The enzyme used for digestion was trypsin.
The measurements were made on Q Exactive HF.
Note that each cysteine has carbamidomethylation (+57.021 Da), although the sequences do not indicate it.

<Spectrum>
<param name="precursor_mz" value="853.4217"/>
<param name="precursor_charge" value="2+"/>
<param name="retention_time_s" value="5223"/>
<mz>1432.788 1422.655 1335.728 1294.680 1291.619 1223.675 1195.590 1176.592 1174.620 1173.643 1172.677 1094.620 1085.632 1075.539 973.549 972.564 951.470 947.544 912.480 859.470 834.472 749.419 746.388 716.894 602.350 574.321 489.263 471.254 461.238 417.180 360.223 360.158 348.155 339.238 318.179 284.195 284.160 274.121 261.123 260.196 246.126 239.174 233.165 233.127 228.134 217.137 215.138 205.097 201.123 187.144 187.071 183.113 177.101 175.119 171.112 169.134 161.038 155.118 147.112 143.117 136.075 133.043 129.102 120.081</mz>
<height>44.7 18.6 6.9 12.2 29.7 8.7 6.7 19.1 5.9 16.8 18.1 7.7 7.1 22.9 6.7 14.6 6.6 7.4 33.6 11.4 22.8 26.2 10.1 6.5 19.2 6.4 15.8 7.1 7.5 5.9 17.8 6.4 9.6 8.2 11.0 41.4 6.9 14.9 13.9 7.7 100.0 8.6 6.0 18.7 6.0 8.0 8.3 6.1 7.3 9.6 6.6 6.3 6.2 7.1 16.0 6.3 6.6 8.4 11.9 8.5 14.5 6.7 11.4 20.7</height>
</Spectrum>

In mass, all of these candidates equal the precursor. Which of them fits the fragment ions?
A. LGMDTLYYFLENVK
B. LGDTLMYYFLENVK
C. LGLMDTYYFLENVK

C, that is, LGLMDTYYFLENVK.

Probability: 0.90
Fragment matches:
147.112: y1
360.223: y3
489.263: y4
602.350: y5
749.419: y6
912.480: y7
1075.539: y8
1176.592: y9
1291.619: y10
1422.655: y11
171.112: b2
284.195: b3
129.102: y1-H2O
471.254: y4-H2O
143.117: a2
360.158: int. LMD
417.180: int. GLMD
120.081: Imm-F
136.075: Imm-Y